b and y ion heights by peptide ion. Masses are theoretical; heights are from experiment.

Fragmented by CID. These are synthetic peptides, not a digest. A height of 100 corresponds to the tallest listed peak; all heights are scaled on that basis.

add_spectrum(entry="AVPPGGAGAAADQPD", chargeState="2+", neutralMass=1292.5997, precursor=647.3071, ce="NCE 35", data=[
    (1063.517, 100, "b13"),
    (231.098, 49, "y2"),
    (616.257, 21, "y6"),
    (820.431, 20, "b11"),
    (678.357, 16, "b9"),
    (749.394, 15, "b10"),
    (545.220, 14, "y5"),
    (474.183, 12, "y4"),
    (935.458, 11, "b12"),
    (550.298, 10, "b7"),
    (744.316, 6, "y8"),
    (1123.501, 5, "y13"),
    (359.156, 4, "y3"),
    (479.261, 4, "b6"),
    (815.353, 4, "y9"),
    (929.396, 4, "y11"),
    (422.240, 3, "b5"),
    (872.374, 3, "y10"),
    (607.320, 2, "b8"),
    (687.294, 2, "y7"),
    (1026.449, 2, "y12")
])

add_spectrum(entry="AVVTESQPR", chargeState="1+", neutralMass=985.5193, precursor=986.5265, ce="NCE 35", data=[
    (487.262, 100, "y4"),
    (812.415, 15, "b8"),
    (616.305, 14, "y5"),
    (500.271, 13, "b5"),
    (715.362, 10, "b7"),
    (371.229, 9, "b4"),
    (717.353, 7, "y6"),
    (587.304, 6, "b6"),
    (816.421, 5, "y7"),
    (400.230, 4, "y3"),
    (915.489, 3, "y8")
])

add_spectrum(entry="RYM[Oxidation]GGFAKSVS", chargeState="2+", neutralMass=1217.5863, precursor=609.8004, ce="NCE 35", data=[
    (557.279, 100, "b10^2+"),
    (799.356, 82, "b7"),
    (507.745, 57, "b9^2+"),
    (927.451, 47, "b8"),
    (728.318, 23, "b6"),
    (467.207, 14, "b3"),
    (464.229, 13, "b8^2+"),
    (420.245, 8, "y4"),
    (581.250, 8, "b5"),
    (752.394, 6, "y8"),
    (491.282, 5, "y5"),
    (292.150, 3, "y3"),
    (524.229, 3, "b4"),
    (320.172, 1, "b2"),
    (400.181, 1, "b7^2+"),
    (531.750, 1, "y10^2+"),
    (1014.483, 1, "b9")
])

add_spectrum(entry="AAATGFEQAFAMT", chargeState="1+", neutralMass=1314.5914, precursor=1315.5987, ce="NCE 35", data=[
    (1196.541, 100, "b12"),
    (1065.500, 27, "b11"),
    (994.463, 18, "b10"),
    (847.394, 9, "b9"),
    (776.357, 4, "b8"),
    (668.307, 2, "y6"),
    (1173.525, 2, "y11"),
    (1102.487, 1, "y10")
])

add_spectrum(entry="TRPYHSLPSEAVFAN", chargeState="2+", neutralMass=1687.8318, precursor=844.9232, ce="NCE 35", data=[
    (778.896, 100, "b14^2+"),
    (743.378, 62, "b13^2+"),
    (855.447, 38, "b7"),
    (669.844, 31, "b12^2+"),
    (620.309, 26, "b11^2+"),
    (1338.680, 18, "b12"),
    (834.399, 15, "y8"),
    (655.331, 11, "b5"),
    (1168.575, 6, "b10"),
    (1239.612, 6, "b11"),
    (742.363, 5, "b6"),
    (1431.690, 5, "y13"),
    (351.166, 4, "y3"),
    (737.346, 4, "y7"),
    (584.791, 3, "b10^2+"),
    (947.483, 3, "y9"),
    (518.272, 2, "b4"),
    (952.500, 2, "b8"),
    (1034.515, 2, "y10"),
    (1039.532, 2, "b9"),
    (1171.574, 2, "y11"),
    (258.156, 1, "b2"),
    (450.235, 1, "y4"),
    (521.272, 1, "y5")
])

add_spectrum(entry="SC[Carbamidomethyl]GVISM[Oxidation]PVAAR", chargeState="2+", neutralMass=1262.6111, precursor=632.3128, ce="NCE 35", data=[
    (860.466, 100, "y8"),
    (747.382, 85, "y7"),
    (513.314, 51, "y5"),
    (404.160, 36, "b4"),
    (1016.556, 29, "y10"),
    (517.244, 26, "b5"),
    (751.311, 22, "b7"),
    (660.350, 20, "y6"),
    (305.091, 16, "b3"),
    (248.070, 13, "b2"),
    (317.193, 12, "y3"),
    (947.432, 8, "b9"),
    (604.276, 7, "b6"),
    (1018.470, 7, "b10"),
    (959.534, 6, "y9"),
    (246.156, 5, "y2"),
    (588.797, 4, "y11^2+"),
    (1089.507, 4, "b11"),
    (508.781, 3, "y10^2+"),
    (430.737, 1, "y8^2+")
])

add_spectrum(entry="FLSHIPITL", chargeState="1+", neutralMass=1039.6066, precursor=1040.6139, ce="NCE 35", data=[
    (598.335, 100, "b5"),
    (485.251, 13, "b4"),
    (909.519, 11, "b8"),
    (808.472, 10, "b7"),
    (443.286, 5, "y4"),
    (780.461, 5, "y7"),
    (556.370, 2, "y5"),
    (693.429, 2, "y6"),
    (695.388, 2, "b6")
])

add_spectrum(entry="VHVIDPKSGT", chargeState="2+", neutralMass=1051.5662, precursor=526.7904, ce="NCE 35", data=[
    (489.267, 100, "y5"),
    (564.314, 75, "b5"),
    (816.446, 60, "y8"),
    (237.135, 37, "b2"),
    (336.203, 37, "b3"),
    (717.378, 33, "y7"),
    (477.256, 21, "y9^2+"),
    (467.261, 12, "b9^2+"),
    (449.287, 11, "b4"),
    (604.294, 9, "y6"),
    (789.462, 5, "b7"),
    (395.235, 3, "b7^2+"),
    (438.751, 3, "b8^2+"),
    (661.367, 2, "b6"),
    (392.214, 1, "y4"),
    (933.515, 1, "b9")
])